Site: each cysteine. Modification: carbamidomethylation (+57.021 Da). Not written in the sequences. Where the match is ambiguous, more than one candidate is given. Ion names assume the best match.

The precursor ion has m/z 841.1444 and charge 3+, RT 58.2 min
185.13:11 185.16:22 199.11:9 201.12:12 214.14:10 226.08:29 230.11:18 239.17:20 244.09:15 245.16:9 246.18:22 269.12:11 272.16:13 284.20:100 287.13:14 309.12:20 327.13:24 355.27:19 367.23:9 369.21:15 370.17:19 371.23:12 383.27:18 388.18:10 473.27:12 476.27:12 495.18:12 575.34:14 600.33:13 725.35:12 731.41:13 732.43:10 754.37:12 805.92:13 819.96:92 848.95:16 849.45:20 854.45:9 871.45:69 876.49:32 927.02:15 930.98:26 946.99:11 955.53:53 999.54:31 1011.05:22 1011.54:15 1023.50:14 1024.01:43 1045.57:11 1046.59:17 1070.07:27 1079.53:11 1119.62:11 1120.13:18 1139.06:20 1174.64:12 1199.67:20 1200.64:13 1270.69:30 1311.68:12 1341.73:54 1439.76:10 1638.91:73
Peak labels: [(185.13, "internal-AI"), (199.11, "internal-PT"), (201.12, "internal-VT"), (230.11, "internal-TQ"), (246.18, "y2"), (269.12, "internal-PNG"), (272.16, "internal-GTL"), (284.20, "b3"), (287.13, "internal-TQG"), (355.27, "a4"), (369.21, "internal-GTLP"), (383.27, "b4"), (388.18, "internal-TQGT"), (600.33, "y11^2"), (819.96, "y16^2"), (871.45, "y8"), (876.49, "y17^2"), (927.02, "y18^2"), (955.53, "y19^2"), (999.54, "y9"), (1011.05, "y20-NH3^2"), (1070.07, "y21^2"), (1119.62, "y22^2"), (1120.13, "y22^2 M+1"), (1199.67, "y11"), (1270.69, "y12"), (1341.73, "y13"), (1638.91, "y16")]
Peptide: VAIVTQGTLPTVAATVKPNGEVEVK [0.99]
Formula: C112H193N29O36
Theoretical neutral mass: 2520.4163 Da
Protein match: Adenosine kinase (ASPBRDRAFT_46885, A0A1L9UAH6)
Protein positions: 258-282
Taxon: Aspergillus brasiliensis
Neutral mass: 2520.411 Da

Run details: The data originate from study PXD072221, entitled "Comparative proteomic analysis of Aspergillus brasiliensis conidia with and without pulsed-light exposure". The specimen is from Aspergillus brasiliensis CBS 101740. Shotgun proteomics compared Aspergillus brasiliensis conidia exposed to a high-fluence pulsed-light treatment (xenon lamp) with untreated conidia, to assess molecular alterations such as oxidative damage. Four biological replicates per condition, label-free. The sample: strain: CBS 101740; material: conidia; treatment: pulsed light; dose: 1.24 J/cm2. Cleavage enzyme: trypsin. Source instrument: Q Exactive HF.